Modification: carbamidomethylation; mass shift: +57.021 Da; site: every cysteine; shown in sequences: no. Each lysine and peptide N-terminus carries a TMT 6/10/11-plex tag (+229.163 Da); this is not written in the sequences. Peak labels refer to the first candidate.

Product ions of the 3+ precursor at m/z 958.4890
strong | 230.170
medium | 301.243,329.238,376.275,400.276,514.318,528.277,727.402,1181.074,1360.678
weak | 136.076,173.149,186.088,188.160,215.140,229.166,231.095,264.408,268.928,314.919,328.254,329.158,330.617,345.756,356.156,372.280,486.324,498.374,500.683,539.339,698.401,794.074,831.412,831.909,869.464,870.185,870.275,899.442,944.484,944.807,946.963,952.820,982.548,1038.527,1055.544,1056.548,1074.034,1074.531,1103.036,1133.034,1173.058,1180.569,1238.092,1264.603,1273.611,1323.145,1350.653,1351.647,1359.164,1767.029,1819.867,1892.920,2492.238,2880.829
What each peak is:
| m/z | ion |
|---|---|
| 136.076 | imm Y |
| 186.088 | internal-AN |
| 215.140 | internal-LT |
| 230.170 | intact tag |
| 231.095 | internal-TE |
| 301.243 | a1 |
| 329.158 | internal-DRG |
| 329.238 | b1 |
| 356.156 | internal-NPSG |
| 372.280 | a2 |
| 376.275 | y1 |
| 400.276 | b2 |
| 486.324 | a3 |
| 514.318 | b3 |
| 528.277 | y7++ |
| 539.339 | y2 |
| 698.401 | b5 |
| 727.402 | y4 |
| 831.412 | y12++ |
| 869.464 | b7 |
| 899.442 | y6 |
| 952.820 | precursor-NH3+++ |
| 982.548 | b8 |
| 1038.527 | y7-NH3 |
| 1055.544 | y7 |
| 1056.548 | y7 isotope |
| 1074.034 | b18++ |
| 1074.531 | b18++ isotope |
| 1180.569 | y19++ |
| 1181.074 | y19++ isotope |
| 1264.603 | y21-NH3++ |
Proposed peptides:
1. VANPSGNLTETYVQDRGDGMYK (very high, 99%)
Chemical formula: C118[13C]8H199N31[15N]2O41S | Monoisotopic mass: 2872.4431 Da | Precursor mass error: +0.7 ppm | Cleavages seen: 12 of 21 | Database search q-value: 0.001 | Protein match: Filamin-A (FLNA, P21333) | Organism: Homo sapiens | Stretches of unproven order: P4-S5, G6-N7, T9-E10, T11-D15, G17-D18, G19-M20

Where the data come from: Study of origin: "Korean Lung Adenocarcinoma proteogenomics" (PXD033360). The biological material was derived from Homo sapiens. Sample conditions: material: lung tissue; clinical group: never-smoker lung adenocarcinoma without EGFR or ALK alteration; extract: tryptic peptides, high-pH reversed-phase fraction, global proteome; fraction: 12. The sample was digested using trypsin. The mass spectrometer used was Q Exactive, with HCD as the fragmentation method.